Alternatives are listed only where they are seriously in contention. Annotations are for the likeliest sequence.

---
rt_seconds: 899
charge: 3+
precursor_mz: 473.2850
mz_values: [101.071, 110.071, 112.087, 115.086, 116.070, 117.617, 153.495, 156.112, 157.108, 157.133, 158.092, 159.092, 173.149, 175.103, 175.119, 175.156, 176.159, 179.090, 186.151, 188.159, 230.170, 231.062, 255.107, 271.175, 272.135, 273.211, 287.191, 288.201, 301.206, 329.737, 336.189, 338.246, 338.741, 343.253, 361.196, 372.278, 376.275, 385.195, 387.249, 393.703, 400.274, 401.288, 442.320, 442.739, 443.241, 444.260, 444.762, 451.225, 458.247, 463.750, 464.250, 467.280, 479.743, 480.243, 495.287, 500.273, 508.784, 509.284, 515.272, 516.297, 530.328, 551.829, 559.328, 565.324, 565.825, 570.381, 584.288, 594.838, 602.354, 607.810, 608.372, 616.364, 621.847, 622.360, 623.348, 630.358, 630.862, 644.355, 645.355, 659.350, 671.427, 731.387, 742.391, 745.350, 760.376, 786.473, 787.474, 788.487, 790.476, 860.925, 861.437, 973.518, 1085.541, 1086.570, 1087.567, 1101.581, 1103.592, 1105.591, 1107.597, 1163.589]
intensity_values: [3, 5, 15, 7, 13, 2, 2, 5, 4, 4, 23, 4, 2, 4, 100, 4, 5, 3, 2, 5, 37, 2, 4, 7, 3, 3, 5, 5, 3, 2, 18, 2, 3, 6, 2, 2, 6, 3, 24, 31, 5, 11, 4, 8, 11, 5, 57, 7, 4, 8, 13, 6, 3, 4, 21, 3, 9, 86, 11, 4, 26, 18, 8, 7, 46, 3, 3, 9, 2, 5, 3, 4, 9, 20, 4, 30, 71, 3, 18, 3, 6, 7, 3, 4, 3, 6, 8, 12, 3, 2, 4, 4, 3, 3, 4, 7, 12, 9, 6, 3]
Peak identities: [(175.119, "y1"), (509.284, "b5^2+"), (444.762, "b4^2+"), (565.825, "b6^2+"), (230.170, "intact tag"), (530.328, "y4"), (387.249, "b3^2+"), (158.092, "y1-17"), (622.360, "b7^2+"), (645.355, "y5"), (112.087, "R-17 immonium"), (401.288, "y3"), (559.328, "y7^2+"), (271.175, "y2-17"), (467.280, "p-18^3+"), (288.201, "y2"), (157.108, "y1-18"), (301.206, "b1"), (760.376, "y6"), (273.211, "a1"), (500.273, "b5-18^2+"), (231.062, "DD internal"), (329.737, "b2^2+")]
Top hit: (tmt)-AK(tmt)DDELLR
Confidence in the match: firm
Formula: C56[13C]8H110N14[15N]2O19 | Precursor error: -0.7 ppm | Explained intensity: 48% | Bond coverage: 7 of 7 | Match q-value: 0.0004 | Measured neutral mass: 1416.833 Da | Order taken from the database: none

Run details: Source organism: Gallus gallus. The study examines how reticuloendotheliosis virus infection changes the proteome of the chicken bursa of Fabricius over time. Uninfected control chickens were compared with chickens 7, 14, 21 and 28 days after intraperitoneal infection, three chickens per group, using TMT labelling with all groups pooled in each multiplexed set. The enzyme used for digestion was trypsin. The mass spectrometer used was Q Exactive Plus, with HCD as the fragmentation method.